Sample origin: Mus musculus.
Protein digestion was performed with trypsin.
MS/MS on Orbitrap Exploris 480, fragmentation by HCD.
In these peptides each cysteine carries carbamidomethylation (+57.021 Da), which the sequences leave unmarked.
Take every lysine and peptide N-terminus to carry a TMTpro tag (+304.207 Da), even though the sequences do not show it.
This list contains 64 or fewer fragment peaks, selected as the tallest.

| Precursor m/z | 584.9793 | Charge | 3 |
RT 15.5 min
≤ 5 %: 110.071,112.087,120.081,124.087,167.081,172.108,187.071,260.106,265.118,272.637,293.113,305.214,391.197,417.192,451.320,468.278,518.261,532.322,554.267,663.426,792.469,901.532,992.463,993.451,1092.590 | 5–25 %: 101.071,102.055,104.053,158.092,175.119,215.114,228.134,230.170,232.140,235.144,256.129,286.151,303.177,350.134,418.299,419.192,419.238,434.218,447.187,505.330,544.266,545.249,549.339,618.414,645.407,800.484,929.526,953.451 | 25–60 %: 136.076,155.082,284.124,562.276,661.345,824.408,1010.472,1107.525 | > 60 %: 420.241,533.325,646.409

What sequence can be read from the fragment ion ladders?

With a charge of 3+, the precursor at m/z 584.9793 amounts to 1751.916 Da as a neutral molecule.

Series: y; read from: C-terminus; start: water plus a proton (19.018):
y1 175.119: +156.101 = R
y2 232.140: +57.021 = G
y3 303.177: +71.037 = A
y4 434.218: +131.041 = M
y5 562.276: +128.058 = Q
y6 661.345: +99.069 = V
y7 824.408: +163.063 = Y
y8 953.451: +129.043 = E
y9 1010.472: +57.021 = G
y10 1107.525: +97.053 = P
Spacing between the final y ion and MH+: 645.40 = residues left unassigned

Reading the b ions from the N-terminus, with a proton (1.007) as the start:
b1 420.241: +419.234 = D with the terminal +304.21
b2 533.325: +113.084 = L/I
b3 646.409: +113.084 = L/I
b5 800.484: +154.075 = a gap that may be G + P (this step gives no order)
b6 929.526: +129.042 = E
b7 1092.590: +163.064 = Y

This spectrum was matched to DLLPGEYVQMAGR, which has a computed mass of 1751.920 Da. The masses do not tell L from I, so that choice is not read from the ladders.

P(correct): 0.99
Labelled peaks: imm(Q) (101.071); imm(E) (102.055); imm(M) (104.053); imm(R-NH3) (112.087); imm(Y) (136.076); int PG (155.082); y(1)-NH3 (158.092); y(1) (175.119); int GE (187.071); y(2)-NH3 (215.114); int VQ (228.134); y(2) (232.140); int QM (260.106); int EY-CO (265.118); int PGE (284.124); y(3)-NH3 (286.151); int EY (293.113); y(3) (303.177); whole tag (305.214); int GEY (350.134); int YVQ (391.197); y(4)-NH3 (417.192); b(1) (420.241); y(4) (434.218); int PGEY (447.187); a(2) (505.330); b(2) (533.325); y(5)-NH3 (545.249); y(10)++ (554.267); y(5) (562.276); a(3) (618.414); b(3) (646.409); y(6) (661.345); b(5) (800.484); y(7) (824.408); a(6) (901.532); b(6) (929.526); y(8) (953.451); y(9)-H2O (992.463); y(9)-NH3 (993.451); y(9) (1010.472); b(7) (1092.590); y(10) (1107.525)